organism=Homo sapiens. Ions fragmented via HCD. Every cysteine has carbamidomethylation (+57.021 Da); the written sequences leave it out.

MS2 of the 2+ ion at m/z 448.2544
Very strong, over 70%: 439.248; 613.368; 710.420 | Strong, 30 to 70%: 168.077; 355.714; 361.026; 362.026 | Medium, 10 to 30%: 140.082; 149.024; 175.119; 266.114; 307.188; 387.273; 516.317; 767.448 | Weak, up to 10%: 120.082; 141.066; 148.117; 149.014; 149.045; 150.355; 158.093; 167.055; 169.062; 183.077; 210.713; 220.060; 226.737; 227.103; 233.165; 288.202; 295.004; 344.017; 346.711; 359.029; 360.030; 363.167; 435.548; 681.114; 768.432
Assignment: QGPPEVIR
Estimated confidence: near certain, 99%
PTMs: none
Intensity explained: 74%
Bonds covered: 7 of 7
From protein: Ethylmalonyl-CoA decarboxylase (ECHDC1, Q9NTX5)
Measured neutral mass: 894.494 Da
Explained peaks: {"175.119": "y1", "288.202": "y2", "387.273": "y3", "516.317": "y4", "613.368": "y5", "307.188": "y5++", "710.420": "y6", "355.714": "y6++", "767.448": "y7", "346.711": "y6-H2O++", "168.077": "b2-H2O", "169.062": "b2-NH3", "266.114": "b3-NH3", "363.167": "b4-NH3", "158.093": "a2", "439.248": "prec-H2O++", "227.103": "int(PE)"}